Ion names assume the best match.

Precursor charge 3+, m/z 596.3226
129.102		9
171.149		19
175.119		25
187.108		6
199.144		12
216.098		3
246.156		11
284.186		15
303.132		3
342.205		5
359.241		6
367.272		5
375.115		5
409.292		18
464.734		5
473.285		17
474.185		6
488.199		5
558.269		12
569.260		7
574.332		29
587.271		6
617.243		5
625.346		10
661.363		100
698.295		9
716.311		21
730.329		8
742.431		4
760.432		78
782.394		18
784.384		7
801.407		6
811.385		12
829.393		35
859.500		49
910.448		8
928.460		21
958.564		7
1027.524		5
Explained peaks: y1 +R 175.12, y2 +A 246.16, y3 +I 359.24, y4 +N 473.29, y5 +T 574.33, y6 +S 661.36, y7 +V 760.43, y8 +V 859.50, y9 +V 958.56, b5 474.19, b6 +L 587.27, b7 +E 716.31, b8 +L 829.39, b9 +V 928.46, b10 +V 1027.52, y7-18 742.43, b6-18 569.26, b7-18 698.30, b8-18 811.39, b9-18 910.45, a2 129.10, internal-VV-28 171.15, internal-VS 187.11, internal-VV 199.14, internal-TN 216.10, internal-STN 303.13, internal-ELV 342.21, internal-GSDD 375.12
Interpretation: VGSDDLELVVVSTNIAR
Estimated confidence: confident
Other candidates: none found
Elemental formula: C76H131N21O28
Calculated monoisotopic mass: 1785.9472 Da
Precursor error: -0.7 ppm
Matched intensity: 82%
Bonds covered: 12 of 16
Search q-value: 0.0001
Protein's organism: Myxococcus xanthus
Order not shown by the fragments: V1-D5

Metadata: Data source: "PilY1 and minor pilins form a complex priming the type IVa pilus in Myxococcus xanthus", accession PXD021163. Material from Myxococcus xanthus DK 1622 was analysed. Recorded for this sample: strain: DK1622 derivative. The peptides result from digestion with trypsin. Instrument for these spectra: Q Exactive.